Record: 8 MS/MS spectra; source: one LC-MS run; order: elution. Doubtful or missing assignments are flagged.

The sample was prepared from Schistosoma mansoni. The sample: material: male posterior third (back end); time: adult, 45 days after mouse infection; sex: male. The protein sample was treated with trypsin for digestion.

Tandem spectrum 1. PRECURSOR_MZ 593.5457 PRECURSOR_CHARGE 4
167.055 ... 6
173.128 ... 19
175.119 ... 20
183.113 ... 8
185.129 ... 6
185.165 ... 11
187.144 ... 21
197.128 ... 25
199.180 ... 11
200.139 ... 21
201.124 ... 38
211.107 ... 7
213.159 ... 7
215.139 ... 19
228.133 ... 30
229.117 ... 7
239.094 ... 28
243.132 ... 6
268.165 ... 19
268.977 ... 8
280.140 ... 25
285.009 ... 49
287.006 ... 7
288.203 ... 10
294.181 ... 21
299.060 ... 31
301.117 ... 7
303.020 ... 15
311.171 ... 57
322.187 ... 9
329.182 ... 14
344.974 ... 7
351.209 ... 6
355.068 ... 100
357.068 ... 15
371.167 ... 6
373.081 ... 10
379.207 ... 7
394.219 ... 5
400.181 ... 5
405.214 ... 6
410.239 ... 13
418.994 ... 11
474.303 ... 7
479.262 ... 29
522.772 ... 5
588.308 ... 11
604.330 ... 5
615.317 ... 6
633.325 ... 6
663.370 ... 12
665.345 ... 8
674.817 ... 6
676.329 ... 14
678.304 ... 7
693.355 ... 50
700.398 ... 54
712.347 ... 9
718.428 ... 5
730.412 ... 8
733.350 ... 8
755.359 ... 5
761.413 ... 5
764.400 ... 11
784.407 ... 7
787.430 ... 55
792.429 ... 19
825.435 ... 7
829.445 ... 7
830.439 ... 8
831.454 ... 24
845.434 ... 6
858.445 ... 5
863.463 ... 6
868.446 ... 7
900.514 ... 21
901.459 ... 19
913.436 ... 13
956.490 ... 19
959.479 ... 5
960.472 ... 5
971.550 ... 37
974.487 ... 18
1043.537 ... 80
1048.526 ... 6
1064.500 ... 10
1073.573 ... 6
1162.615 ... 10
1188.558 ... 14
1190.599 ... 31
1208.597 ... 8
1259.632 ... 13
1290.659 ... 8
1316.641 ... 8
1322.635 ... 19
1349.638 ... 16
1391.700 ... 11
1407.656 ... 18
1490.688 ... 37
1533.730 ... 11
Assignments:
| m/z | ion |
|---|---|
| 294.18 | y(2) +FK |
| 479.26 | y(4) +GQ |
| 693.36 | y(6) +VD |
| 792.43 | y(7) +V |
| 863.46 | y(8) +A |
| 280.14 | b(3) +AAH |
| 379.21 | b(4) +V |
| 663.37 | b(6) +QR |
| 831.45 | b(8) +PA |
| 1043.54 | b(10) +PD |
| 1190.60 | b(11) +F |
| 1407.66 | b(13) +C[Carbamidomethyl]G |
| 405.21 | y(3)-NH3 |
| 676.33 | y(6)-NH3 |
| 1490.69 | b(14)-H2O |
| 1162.62 | a(11) |
| 329.18 | int GTAV |
| 400.18 | int VDGQ |
Rank 1: AAHVQRPAPDFC[Carbamidomethyl]GTAVVDGQFK - 0.99
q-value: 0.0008
Termini: one end was not made by the enzyme

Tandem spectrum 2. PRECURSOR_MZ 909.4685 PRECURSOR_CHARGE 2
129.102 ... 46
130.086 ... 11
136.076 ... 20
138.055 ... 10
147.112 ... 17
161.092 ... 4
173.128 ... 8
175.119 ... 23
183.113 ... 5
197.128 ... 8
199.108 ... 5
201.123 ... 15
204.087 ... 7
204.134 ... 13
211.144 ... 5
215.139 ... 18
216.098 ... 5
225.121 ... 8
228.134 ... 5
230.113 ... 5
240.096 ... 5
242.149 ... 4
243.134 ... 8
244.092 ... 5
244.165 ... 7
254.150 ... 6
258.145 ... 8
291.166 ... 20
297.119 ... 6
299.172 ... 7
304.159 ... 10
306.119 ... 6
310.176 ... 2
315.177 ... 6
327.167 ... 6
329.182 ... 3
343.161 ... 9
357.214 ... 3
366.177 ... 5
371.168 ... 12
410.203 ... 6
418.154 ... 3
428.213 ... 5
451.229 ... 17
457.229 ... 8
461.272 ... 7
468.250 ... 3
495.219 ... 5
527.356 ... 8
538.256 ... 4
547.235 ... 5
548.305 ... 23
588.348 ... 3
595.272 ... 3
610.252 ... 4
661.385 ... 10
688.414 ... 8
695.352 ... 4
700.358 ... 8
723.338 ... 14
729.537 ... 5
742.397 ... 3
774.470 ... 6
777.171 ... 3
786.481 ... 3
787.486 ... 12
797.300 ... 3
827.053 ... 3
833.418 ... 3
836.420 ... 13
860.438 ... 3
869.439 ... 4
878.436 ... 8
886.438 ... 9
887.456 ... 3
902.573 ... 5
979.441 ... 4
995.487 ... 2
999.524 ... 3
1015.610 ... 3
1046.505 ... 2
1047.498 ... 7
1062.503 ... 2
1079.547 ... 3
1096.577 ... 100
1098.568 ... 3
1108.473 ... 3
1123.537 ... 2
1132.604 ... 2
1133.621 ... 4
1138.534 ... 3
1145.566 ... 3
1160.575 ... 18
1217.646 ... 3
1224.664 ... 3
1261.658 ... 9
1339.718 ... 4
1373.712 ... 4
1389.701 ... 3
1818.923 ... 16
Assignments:
| m/z | ion |
|---|---|
| 147.11 | y(1) +K |
| 204.13 | y(2) +G |
| 291.17 | y(3) +S |
| 461.27 | y(5) +GL |
| 548.31 | y(6) +S |
| 661.39 | y(7) +L |
| 774.47 | y(8) +L |
| 902.57 | y(9) +K |
| 1132.60 | y(11) +DD |
| 1261.66 | y(12) +E |
| 1389.70 | y(13) +Q |
| 243.13 | b(2) +EL |
| 428.21 | b(4) +GQ |
| 129.10 | y(1)-H2O |
| 130.09 | y(1)-NH3 |
| 225.12 | b(2)-H2O |
| 410.20 | b(4)-H2O |
| 538.26 | b(5)-H2O |
| 1138.53 | b(10)-H2O |
| 215.14 | a(2) |
| 258.15 | int LSG |
| 299.17 | int LGQ |
| 357.21 | int DKL |
Rank 1: ELGQQEDDKLLSGLSGK at M+1 - 0.99
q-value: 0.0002

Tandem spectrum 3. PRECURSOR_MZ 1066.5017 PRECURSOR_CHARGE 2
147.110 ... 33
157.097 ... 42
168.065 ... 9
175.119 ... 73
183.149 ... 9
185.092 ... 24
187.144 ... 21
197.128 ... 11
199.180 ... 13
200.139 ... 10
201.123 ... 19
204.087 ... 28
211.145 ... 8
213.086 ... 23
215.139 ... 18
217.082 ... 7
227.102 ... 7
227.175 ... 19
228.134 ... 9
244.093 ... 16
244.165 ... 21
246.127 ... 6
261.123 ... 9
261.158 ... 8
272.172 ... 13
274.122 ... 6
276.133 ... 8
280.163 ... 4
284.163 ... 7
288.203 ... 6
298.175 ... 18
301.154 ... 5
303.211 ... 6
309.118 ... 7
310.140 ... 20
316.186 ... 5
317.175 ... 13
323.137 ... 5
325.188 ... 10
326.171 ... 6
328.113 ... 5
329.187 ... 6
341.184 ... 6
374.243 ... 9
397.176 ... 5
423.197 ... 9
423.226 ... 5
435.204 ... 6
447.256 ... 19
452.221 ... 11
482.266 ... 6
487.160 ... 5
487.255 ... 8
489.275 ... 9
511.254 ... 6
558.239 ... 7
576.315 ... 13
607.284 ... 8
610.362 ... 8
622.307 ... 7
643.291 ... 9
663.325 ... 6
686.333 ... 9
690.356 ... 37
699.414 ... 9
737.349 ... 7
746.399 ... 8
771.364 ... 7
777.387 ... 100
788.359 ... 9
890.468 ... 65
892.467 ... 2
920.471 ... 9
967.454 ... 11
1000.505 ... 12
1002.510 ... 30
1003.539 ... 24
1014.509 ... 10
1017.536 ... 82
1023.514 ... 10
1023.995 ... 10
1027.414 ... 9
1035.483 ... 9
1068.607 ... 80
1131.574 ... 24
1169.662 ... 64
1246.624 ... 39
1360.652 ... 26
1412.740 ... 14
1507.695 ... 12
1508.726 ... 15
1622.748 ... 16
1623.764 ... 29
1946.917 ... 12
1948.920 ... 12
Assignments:
| m/z | ion |
|---|---|
| 175.12 | y(1) +R |
| 288.20 | y(2) +L |
| 489.28 | y(4) +SN |
| 576.32 | y(5) +S |
| 920.47 | y(9) |
| 1017.54 | y(10) +P |
| 1131.57 | y(11) +N |
| 1360.65 | y(13) +DN |
| 1507.70 | y(14) +F |
| 1622.75 | y(15) +N[Deamidated] |
| 185.09 | b(2) +SP |
| 397.18 | b(4) +PD |
| 1000.51 | y(10)-NH3 |
| 607.28 | b(6)-H2O |
| 157.10 | a(2) |
| 310.14 | int PPD |
| 326.17 | int PDL |
| 423.23 | int PPDL |
| 1623.76 | y(15) isotope |
Rank 1: SPPDLN[Deamidated]FDNNPSSGISSNLR - 0.50 or SPPDLNFDNNPSSGISSNLR at M+1 - 0.35 or SPPDLNFDN[Deamidated]NPSSGISSNLR - 0.10

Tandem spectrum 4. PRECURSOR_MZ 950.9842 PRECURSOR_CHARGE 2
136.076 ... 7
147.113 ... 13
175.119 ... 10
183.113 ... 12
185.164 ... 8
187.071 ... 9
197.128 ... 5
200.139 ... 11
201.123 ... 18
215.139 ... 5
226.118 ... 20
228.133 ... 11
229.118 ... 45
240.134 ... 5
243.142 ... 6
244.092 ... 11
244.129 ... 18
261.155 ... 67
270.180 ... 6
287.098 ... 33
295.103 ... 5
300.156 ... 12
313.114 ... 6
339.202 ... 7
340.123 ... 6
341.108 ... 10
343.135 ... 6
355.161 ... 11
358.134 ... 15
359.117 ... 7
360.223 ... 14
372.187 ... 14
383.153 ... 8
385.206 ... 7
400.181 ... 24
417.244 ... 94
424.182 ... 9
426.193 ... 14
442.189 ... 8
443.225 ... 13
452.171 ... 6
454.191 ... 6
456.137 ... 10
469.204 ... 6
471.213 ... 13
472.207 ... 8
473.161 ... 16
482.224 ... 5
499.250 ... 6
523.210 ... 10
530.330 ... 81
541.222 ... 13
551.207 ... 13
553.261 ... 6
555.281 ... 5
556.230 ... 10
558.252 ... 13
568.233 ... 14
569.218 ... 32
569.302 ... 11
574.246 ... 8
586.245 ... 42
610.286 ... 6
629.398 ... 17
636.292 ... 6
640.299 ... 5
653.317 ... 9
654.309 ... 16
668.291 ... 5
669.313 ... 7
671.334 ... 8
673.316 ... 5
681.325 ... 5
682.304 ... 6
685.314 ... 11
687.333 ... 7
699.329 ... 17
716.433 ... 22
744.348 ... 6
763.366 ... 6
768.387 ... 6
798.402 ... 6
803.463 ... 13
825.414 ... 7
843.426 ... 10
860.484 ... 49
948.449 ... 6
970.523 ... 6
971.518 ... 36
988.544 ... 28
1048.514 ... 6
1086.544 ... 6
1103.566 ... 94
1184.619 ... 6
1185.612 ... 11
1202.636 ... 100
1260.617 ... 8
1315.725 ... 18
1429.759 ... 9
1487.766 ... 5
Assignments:
| m/z | ion |
|---|---|
| 147.11 | y(1) +K |
| 261.16 | y(2) +N |
| 360.22 | y(3) +V |
| 417.24 | y(4) +G |
| 530.33 | y(5) +L |
| 629.40 | y(6) +V |
| 716.43 | y(7) +S |
| 803.46 | y(8) +S |
| 860.48 | y(9) +G |
| 988.54 | y(10) +Q |
| 1103.57 | y(11) +D |
| 1202.64 | y(12) +V |
| 1315.73 | y(13) +I |
| 1429.76 | y(14) +N |
| 229.12 | b(2) +ID |
| 300.16 | b(3) +A |
| 472.21 | b(5) +N[Deamidated]G |
| 586.25 | b(6) +N |
| 699.33 | b(7) +I |
| 798.40 | b(8) +V |
| 244.13 | y(2)-NH3 |
| 970.52 | y(10)-H2O |
| 971.52 | y(10)-NH3 |
| 1086.54 | y(11)-NH3 |
| 1184.62 | y(12)-H2O |
| 1185.61 | y(12)-NH3 |
| 454.19 | b(5)-H2O |
| 568.23 | b(6)-H2O |
| 569.22 | b(6)-NH3 |
| 681.33 | b(7)-H2O |
| 682.30 | b(7)-NH3 |
| 201.12 | a(2) |
| 558.25 | a(6) |
| 671.33 | a(7) |
| 187.07 | int DA |
| 200.14 | int NI-CO |
| 228.13 | int NI |
| 244.09 | int DQ |
| 270.18 | int VLG |
| 287.10 | int N[Deamidated]GN |
| 358.13 | int AN[Deamidated]GN |
| 359.12 | int DAN[Deamidated]G |
| 400.18 | int N[Deamidated]GNI |
Rank 1: IDAN[Deamidated]GNIVDQGSSVLGVNK - 0.85 or IDANGN[Deamidated]IVDQGSSVLGVNK - 0.05
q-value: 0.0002

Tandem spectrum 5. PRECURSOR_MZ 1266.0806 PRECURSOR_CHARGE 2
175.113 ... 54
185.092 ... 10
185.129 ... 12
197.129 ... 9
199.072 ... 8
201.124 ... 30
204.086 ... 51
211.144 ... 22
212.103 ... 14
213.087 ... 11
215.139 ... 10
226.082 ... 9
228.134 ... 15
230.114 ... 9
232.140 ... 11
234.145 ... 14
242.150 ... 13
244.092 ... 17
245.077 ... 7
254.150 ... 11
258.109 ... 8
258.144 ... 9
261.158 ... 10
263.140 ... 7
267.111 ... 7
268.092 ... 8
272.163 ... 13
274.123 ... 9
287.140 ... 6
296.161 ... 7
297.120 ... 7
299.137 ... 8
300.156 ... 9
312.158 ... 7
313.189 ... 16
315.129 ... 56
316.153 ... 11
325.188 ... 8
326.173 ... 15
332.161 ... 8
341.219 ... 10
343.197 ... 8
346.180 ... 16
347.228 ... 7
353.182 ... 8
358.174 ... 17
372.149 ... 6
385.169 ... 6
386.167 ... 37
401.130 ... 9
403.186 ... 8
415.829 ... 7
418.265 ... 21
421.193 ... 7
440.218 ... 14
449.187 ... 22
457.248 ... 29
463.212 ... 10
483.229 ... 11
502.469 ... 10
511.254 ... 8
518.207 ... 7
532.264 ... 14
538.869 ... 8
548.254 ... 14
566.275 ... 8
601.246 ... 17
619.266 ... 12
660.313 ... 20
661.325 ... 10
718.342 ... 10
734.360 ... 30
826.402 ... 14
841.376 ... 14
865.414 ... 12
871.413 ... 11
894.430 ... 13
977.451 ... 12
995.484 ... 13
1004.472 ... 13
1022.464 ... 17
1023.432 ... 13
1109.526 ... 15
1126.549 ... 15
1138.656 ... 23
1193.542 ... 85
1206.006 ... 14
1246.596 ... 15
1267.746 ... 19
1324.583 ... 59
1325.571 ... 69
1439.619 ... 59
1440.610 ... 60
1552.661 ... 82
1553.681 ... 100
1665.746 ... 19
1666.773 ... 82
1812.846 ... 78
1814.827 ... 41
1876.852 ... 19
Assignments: no ion series assigned
Rank 1: unassigned

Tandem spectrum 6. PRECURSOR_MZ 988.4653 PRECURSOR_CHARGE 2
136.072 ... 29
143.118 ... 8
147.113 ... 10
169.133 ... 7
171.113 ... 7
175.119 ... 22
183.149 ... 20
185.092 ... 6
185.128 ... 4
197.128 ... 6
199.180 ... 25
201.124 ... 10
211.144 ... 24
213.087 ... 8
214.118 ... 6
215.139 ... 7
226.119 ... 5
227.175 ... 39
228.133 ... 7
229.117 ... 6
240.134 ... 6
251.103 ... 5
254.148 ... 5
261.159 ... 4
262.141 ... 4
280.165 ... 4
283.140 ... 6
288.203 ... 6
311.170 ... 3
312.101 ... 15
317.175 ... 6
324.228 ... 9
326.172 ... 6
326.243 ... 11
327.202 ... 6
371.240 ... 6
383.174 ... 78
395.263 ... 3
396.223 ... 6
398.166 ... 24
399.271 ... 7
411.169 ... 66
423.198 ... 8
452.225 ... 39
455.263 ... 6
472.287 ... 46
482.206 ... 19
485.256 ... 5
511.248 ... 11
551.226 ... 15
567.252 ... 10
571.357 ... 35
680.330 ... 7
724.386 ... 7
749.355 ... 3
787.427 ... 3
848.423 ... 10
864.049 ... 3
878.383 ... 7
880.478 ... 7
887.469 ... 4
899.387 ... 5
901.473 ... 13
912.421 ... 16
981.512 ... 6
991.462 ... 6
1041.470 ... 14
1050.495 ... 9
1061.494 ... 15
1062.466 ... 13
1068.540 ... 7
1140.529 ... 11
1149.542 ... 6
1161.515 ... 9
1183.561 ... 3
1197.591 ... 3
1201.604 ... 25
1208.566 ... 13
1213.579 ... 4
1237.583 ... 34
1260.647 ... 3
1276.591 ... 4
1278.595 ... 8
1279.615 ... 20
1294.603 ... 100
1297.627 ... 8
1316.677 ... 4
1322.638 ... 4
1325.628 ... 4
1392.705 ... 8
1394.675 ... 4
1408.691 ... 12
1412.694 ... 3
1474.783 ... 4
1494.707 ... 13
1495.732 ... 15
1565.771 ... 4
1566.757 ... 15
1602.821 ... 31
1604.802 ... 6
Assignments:
| m/z | ion |
|---|---|
| 175.12 | y(1) +R |
| 452.23 | y(3) +YN |
| 567.25 | y(4) +D |
| 680.33 | y(5) +L |
| 912.42 | y(7) +TM |
| 1041.47 | y(8) +E |
| 1140.53 | y(9) +V |
| 1237.58 | y(10) +P |
| 1294.60 | y(11) +G |
| 1494.71 | y(13) +SI |
| 1565.77 | y(14) +A |
| 312.10 | b(3) +C[Pyro-carbamidomethyl]PA |
| 411.17 | b(4) +V |
| 482.21 | b(5) +A |
| 1276.59 | y(11)-H2O |
| 551.23 | b(6)-H2O |
| 1278.60 | b(13)-H2O |
| 383.17 | a(4) |
| 254.15 | int GPV |
| 326.17 | int PVE |
Rank 1: C[Pyro-carbamidomethyl]PAVASIGPVETMLDYNR - 0.70

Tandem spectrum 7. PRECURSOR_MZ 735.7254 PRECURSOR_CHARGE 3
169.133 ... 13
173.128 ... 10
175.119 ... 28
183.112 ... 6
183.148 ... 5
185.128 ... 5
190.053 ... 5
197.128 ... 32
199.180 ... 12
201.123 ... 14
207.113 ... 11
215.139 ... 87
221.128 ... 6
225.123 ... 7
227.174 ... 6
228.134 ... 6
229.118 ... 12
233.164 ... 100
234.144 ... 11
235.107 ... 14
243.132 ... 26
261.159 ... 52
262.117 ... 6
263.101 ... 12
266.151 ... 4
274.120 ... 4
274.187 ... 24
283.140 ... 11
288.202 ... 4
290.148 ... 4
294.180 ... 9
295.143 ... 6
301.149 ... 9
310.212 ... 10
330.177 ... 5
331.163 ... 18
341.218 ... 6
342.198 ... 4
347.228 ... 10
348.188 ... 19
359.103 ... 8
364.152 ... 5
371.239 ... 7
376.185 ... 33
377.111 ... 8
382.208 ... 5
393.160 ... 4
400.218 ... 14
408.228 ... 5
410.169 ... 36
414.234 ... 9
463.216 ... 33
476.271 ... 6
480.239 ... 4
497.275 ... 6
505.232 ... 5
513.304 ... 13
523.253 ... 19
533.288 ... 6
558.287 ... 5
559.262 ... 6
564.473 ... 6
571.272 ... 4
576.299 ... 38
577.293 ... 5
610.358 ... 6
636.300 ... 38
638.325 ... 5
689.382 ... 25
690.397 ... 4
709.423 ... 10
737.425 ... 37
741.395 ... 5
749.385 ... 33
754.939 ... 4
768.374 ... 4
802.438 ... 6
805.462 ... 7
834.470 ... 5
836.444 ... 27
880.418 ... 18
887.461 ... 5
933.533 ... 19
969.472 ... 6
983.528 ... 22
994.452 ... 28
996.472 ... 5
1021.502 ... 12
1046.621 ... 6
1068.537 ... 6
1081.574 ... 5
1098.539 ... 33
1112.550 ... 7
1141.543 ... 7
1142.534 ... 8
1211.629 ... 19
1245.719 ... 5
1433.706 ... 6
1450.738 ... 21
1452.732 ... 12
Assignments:
| m/z | ion |
|---|---|
| 347.23 | y(3) +SLK |
| 476.27 | y(4) +E |
| 636.30 | y(5) +C[Carbamidomethyl] |
| 749.39 | y(6) +I |
| 880.42 | y(7) +M |
| 1141.54 | y(9) +FN |
| 571.27 | y(9)++ |
| 1450.74 | y(12) +PVL |
| 243.13 | b(2) +EI |
| 1433.71 | y(12)-NH3 |
| 225.12 | b(2)-H2O |
| 737.43 | b(7)-H2O |
| 834.47 | b(8)-H2O |
| 933.53 | b(9)-H2O |
| 1046.62 | b(10)-H2O |
| 215.14 | a(2) |
| 301.15 | int N[Deamidated]GK |
| 310.21 | int PVL |
| 359.10 | int C[Carbamidomethyl]ES-H2O |
| 377.11 | int C[Carbamidomethyl]ES |
| 393.16 | int FNM |
| 400.22 | int N[Deamidated]GKV |
| 414.23 | int LN[Deamidated]GK |
Rank 1: EILN[Deamidated]GKVPVLFNMIC[Carbamidomethyl]ESLK - 0.90

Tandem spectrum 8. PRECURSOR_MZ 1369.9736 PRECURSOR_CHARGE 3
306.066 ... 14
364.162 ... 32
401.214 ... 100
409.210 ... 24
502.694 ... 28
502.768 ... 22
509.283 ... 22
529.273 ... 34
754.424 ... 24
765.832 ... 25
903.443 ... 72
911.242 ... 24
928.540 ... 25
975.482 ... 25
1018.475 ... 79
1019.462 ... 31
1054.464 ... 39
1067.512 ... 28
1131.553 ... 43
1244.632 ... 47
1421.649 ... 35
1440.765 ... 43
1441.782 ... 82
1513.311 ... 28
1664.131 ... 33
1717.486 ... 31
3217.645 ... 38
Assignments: no ion series assigned
Rank 1: no peptide assigned